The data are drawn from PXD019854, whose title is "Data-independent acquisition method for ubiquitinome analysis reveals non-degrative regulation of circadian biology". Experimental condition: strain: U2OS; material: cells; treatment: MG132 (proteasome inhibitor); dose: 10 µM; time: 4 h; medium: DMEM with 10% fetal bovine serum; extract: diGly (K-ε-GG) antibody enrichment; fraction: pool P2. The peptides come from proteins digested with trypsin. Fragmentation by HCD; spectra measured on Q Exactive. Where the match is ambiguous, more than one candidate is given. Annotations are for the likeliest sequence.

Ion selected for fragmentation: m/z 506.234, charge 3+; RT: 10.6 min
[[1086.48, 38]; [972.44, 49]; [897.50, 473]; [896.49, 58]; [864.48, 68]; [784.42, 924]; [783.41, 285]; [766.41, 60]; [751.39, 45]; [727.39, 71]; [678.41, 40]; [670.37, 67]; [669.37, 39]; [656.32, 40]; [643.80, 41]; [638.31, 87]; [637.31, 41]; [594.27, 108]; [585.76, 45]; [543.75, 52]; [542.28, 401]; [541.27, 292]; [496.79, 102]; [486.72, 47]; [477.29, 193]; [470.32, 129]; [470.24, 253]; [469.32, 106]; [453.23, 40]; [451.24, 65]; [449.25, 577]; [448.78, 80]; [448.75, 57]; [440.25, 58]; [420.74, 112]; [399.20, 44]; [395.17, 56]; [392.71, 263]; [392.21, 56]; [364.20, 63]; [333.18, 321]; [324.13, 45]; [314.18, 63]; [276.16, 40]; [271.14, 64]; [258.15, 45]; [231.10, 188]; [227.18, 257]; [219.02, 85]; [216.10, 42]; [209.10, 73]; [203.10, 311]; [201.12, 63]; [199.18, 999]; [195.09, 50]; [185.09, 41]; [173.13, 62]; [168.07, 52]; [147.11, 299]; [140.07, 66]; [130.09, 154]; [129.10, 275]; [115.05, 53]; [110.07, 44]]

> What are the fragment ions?
147.11 is y1, 399.20 is y3, 972.44 is y7, 486.72 is y7^2, 1086.48 is y8, 543.75 is y8^2, 594.27 is y9^2, 643.80 is y10^2, 231.10 is b2, 129.10 is y1-H2O, 130.09 is y1-NH3, 585.76 is y9-NH3^2, 203.10 is a2, 110.07 is imm H

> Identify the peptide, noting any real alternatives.
TEVTNSDEK[GG]HDK [99%]